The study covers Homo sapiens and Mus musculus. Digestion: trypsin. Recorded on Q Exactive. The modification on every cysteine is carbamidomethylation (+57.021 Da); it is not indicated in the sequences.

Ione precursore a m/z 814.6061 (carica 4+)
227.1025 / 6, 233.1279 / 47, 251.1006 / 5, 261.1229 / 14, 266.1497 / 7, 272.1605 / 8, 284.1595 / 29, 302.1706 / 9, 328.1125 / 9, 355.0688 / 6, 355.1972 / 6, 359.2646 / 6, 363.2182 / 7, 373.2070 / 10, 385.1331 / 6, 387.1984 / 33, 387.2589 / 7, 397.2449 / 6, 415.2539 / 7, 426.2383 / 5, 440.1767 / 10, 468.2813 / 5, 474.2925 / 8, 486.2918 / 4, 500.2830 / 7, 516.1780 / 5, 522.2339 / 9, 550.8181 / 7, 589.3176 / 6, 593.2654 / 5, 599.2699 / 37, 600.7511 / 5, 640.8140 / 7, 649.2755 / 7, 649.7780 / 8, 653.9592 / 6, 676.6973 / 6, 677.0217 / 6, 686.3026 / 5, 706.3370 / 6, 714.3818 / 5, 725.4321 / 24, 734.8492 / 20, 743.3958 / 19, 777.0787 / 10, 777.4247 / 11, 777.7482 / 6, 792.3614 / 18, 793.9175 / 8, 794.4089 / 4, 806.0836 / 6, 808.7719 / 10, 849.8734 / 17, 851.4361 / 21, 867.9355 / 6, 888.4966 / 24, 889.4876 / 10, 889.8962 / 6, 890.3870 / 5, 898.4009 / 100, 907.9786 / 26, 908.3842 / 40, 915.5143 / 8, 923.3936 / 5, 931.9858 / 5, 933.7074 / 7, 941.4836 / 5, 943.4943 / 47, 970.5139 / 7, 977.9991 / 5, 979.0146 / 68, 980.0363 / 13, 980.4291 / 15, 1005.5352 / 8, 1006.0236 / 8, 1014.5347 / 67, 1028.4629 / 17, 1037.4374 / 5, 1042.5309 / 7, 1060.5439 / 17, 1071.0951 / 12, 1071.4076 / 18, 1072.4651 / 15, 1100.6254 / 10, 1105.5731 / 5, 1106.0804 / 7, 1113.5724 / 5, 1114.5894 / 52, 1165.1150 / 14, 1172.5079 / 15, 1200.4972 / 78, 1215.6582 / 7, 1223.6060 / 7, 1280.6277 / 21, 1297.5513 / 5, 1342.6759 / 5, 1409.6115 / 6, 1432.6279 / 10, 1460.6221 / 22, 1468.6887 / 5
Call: YNMRVEDYEPYPDDGMGYGDYPKLPDR (prob. 0.99)
Modifications: none
Formula: C144H203N35O48S2
Monoisotopic mass: 3254.3961 Da
Mass error: -0.3 ppm
Neutral mass: 3254.395 Da
Peak assignments: 328.1125 is PDD internal, 363.2182 is y6++, 385.1331 is PDDG internal, 387.1984 is y3, 500.2830 is y4, 516.1780 is PDDGM internal, 599.2699 is y16+++, 600.7511 is b9++, 640.8140 is y11++, 649.2755 is b10++, 649.7780 is b10++ M+1, 706.3370 is y12++, 725.4321 is y6, 734.8492 is y13++, 792.3614 is y14++, 849.8734 is y15++, 888.4966 is y7, 889.8962 is y16-NH3++, 890.3870 is b7-H2O, 898.4009 is y16++, 908.3842 is b7, 1028.4629 is y18++, 1042.5309 is y9-H2O, 1060.5439 is y9, 1172.5079 is a9, 1200.4972 is b9, 1223.6060 is y10, 1280.6277 is y11, 1297.5513 is b10, 1432.6279 is a11, 1460.6221 is b11, 1468.6887 is y13
Likely co-fragmented peptide: LTSLAAALDENKDGKVNIDDLVK (3+, m/z 814.78): 302.1706 is b3, 359.2646 is y3, 415.2539 is b4, 474.2925 is y4, 486.2918 is b5, 589.3176 is y5, 915.5143 is y8, 1100.6254 is y10, 1215.6582 is y11, 1342.6759 is b13